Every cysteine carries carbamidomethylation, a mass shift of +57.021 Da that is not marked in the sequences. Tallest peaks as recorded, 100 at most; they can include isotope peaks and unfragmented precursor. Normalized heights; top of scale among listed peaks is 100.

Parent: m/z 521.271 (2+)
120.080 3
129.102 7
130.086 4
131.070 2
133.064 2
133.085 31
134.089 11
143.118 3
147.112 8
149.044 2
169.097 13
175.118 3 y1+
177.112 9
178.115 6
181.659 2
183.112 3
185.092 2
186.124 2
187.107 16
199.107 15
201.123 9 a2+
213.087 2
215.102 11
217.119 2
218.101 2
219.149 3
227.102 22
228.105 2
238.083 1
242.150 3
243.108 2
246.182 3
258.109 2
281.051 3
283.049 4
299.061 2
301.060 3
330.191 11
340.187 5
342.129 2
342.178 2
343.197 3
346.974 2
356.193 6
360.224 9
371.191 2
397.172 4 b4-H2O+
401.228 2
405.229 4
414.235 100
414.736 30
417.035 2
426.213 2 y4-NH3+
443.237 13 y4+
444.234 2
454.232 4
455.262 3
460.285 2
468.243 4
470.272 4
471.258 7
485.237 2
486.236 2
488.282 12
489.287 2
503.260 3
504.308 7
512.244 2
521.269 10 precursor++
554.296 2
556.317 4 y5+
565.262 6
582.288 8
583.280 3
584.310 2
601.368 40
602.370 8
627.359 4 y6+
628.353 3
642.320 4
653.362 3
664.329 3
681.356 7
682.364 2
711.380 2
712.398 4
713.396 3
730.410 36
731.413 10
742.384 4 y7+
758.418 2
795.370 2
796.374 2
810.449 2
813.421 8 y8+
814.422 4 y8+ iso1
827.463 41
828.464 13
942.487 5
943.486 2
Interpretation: EVADALPNGR, probability 90%
Molecular formula: C43H72N14O16; Calculated monoisotopic mass: 1040.5251 Da; Explained intensity: 9%; Bonds covered: 6 of 9; Protein: Putative non-heme bromoperoxidase BpoC (bpoC, P9WNH1); Precursor neutral mass: 1040.527 Da; Order not fixed by the main ion series: E1-V2, P7-G9

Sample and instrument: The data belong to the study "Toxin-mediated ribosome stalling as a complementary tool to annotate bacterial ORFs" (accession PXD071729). The sample is from Mycobacterium tuberculosis H37Rv. The protease here was trypsin. Acquisition was done on Orbitrap Eclipse.